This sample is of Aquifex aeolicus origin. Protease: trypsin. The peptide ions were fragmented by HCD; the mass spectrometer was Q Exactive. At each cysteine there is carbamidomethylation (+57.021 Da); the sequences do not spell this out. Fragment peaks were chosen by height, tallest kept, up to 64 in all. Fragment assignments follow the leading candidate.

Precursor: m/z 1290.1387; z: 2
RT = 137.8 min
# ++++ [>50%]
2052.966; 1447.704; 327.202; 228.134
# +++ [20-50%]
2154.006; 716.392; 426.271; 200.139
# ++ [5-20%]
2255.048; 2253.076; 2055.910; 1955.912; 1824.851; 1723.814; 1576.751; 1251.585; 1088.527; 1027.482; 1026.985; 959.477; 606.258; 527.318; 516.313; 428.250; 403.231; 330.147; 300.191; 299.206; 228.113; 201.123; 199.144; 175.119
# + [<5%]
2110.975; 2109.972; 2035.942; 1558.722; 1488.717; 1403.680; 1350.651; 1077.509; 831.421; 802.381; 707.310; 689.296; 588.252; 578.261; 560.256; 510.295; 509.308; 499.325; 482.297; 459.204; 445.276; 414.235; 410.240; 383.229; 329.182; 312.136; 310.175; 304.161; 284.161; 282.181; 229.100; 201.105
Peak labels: 175.119 = y1 +R, 304.161 = y2 +E, 403.231 = y3 +V, 516.313 = y4 +I, 716.392 = y6 +AE, 831.421 = y7 +D, 959.477 = y8 +Q, 1088.527 = y9 +E, 1251.585 = y10 +Y, 1350.651 = y11 +V, 1447.704 = y12 +P, 1576.751 = y13 +E, 1723.814 = y14 +F, 1824.851 = y15 +T, 1955.912 = y16 +M, 2052.966 = y17 +P, 1026.985 = y17^2, 2154.006 = y18 +T, 1077.509 = y18^2, 2253.076 = y19 +V, 228.134 = b2 +NI, 327.202 = b3 +V, 426.271 = b4 +V, 527.318 = b5 +T, 2035.942 = y17-NH3, 310.175 = b3-NH3, 509.308 = b5-H2O, 510.295 = b5-NH3, 200.139 = a2, 299.206 = a3, 499.325 = a5, 199.144 = internal VV, 201.105 = internal PM-CO, 201.123 = internal VT, 229.100 = internal PM, 282.181 = internal VVT-H2O, 300.191 = internal VVT, 312.136 = internal TPM-H2O, 330.147 = internal TPM, 606.258 = internal PMTFE, 1027.482 = y17^2 iso1
Peptide call: NIVVTPMTFEPVYEQDAEIVER
Certainty: secure
Calculated monoisotopic mass: 2578.2625 Da | Error: +0.1 ppm | Observed mass: 2578.263 Da